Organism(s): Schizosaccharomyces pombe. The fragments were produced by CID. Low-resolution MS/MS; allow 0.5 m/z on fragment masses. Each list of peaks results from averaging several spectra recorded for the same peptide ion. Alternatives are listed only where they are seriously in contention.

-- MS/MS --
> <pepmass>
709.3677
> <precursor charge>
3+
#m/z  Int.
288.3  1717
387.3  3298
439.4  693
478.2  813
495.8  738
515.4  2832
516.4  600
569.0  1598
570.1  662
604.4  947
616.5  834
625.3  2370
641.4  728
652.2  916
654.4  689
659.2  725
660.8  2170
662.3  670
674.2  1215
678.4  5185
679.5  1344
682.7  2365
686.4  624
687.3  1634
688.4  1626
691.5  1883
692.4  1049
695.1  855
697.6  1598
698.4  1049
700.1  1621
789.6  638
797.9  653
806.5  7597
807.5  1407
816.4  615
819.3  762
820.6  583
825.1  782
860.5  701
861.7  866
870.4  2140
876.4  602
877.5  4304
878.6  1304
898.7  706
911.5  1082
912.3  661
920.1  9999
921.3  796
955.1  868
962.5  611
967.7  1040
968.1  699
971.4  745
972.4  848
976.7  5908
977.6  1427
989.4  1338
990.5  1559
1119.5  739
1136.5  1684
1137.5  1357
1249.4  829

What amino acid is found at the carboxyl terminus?
Arginine (R)

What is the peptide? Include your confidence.
GC(+57.02)LM(+15.99)GGINGLFLAQYQVLR (confidence 99%)

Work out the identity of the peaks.
288.3 [y2] | 387.3 [y3] | 515.4 [y4] | 678.4 [y5] | 806.5 [y6] | 877.5 [y7] | 990.5 [y8] | 654.4 [y11++] | 825.1 [y15++] | 898.7 [y16++] | 955.1 [y17++] | 478.2 [b4] | 819.3 [b8] | 876.4 [b9] | 989.4 [b10] | 1136.5 [b11] | 569.0 [b11++] | 625.3 [b12++] | 660.8 [b13++] | 870.4 [b16++] | 920.1 [b17++] | 976.7 [b18++] | 860.5 [y7-NH3] | 687.3 [b7-H2O] | 971.4 [b10-H2O] | 616.5 [b12-H2O++] | 861.7 [b16-H2O++] | 967.7 [b18-H2O++] | 516.4 [y4 M+1] | 679.5 [y5 M+1] | 807.5 [y6 M+1] | 878.6 [y7 M+1]

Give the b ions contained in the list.
b4, b8, b9, b10, b11, b12, b13, b16, b17 and b18.

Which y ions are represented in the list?
y2, y3, y4, y5, y6, y7, y8, y11, y15, y16 and y17.

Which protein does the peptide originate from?
Probable ketol-acid reductoisomerase, mitochondrial (ilv5, P78827), residues 268 to 286.

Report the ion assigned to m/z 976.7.
What appears at m/z 976.7 is b18++, namely the first 18 residues (GCLMGGINGLFLAQYQVL), charge 2+.